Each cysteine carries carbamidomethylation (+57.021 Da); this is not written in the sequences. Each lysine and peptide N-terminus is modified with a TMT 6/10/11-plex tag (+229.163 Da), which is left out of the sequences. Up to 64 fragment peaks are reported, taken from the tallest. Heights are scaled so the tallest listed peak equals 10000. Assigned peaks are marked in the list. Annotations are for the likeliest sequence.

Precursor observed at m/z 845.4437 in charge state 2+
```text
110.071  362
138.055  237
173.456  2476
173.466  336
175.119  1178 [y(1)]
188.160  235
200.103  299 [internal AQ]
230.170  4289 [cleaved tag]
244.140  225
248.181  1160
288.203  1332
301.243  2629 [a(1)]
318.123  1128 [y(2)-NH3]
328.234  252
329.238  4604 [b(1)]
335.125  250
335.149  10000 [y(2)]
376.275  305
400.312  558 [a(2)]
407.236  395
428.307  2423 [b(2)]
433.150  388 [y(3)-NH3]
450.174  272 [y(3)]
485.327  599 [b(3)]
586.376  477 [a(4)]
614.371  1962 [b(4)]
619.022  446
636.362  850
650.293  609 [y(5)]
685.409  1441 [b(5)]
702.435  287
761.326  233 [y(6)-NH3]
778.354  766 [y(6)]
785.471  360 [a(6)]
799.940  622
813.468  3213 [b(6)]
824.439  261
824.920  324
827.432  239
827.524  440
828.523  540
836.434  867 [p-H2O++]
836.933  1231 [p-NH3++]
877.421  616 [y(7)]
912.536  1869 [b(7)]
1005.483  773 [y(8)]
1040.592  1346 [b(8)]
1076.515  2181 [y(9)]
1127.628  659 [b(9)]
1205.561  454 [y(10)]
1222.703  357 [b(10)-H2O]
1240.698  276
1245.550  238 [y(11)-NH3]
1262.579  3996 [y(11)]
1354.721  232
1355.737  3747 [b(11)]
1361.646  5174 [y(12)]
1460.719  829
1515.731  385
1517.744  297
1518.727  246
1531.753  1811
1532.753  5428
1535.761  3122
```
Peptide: VVGEAQVQSLDCR (99%)
Elemental formula: C67[13C]4H121N20[15N]O24S
Precursor mass error: +0.6 ppm
Intensity explained: 72%
Source protein: Interferon regulatory factor 9 (IRF9, Q00978)
Location: 230-242
Precursor neutral mass: 1688.873 Da
Order taken from the database: none

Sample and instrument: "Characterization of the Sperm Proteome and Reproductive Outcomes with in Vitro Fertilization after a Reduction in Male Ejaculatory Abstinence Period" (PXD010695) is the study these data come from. Sample origin: Homo sapiens. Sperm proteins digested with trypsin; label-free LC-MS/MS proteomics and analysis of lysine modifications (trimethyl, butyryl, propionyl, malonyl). Digestion enzyme: trypsin. Acquired on Orbitrap Fusion with HCD.